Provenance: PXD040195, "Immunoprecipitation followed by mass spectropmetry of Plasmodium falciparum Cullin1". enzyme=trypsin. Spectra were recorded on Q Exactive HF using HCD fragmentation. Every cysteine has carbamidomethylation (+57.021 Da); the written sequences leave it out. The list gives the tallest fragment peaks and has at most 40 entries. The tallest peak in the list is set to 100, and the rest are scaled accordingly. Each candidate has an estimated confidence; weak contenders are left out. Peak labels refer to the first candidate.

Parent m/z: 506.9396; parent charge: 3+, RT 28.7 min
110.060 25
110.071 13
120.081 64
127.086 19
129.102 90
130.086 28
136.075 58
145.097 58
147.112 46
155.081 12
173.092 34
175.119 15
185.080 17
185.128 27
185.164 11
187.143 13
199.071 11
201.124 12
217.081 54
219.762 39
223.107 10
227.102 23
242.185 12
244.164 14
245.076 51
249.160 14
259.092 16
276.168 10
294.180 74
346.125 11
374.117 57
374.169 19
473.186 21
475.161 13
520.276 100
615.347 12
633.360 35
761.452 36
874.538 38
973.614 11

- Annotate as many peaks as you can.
  147.11 (y1), 294.18 (y2), 520.28 (y4), 633.36 (y5), 761.45 (y6), 874.54 (y7), 973.61 (y8), 173.09 (b2), 129.10 (y1-H2O), 130.09 (y1-NH3), 276.17 (y2-H2O), 615.35 (y5-H2O), 155.08 (b2-H2O), 145.10 (a2), 199.07 (internal-TD-H2O), 217.08 (internal-TD), 227.10 (internal-PE), 242.19 (internal-IK), 245.08 (internal-DE), 259.09 (internal-EE), 346.13 (internal-TDE), 374.12 (internal-DEE), 374.17 (internal-PEF), 473.19 (internal-DEEV), 120.08 (imm(F))

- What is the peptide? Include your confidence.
  ATDEEVIKLPEFK (very high, 99%)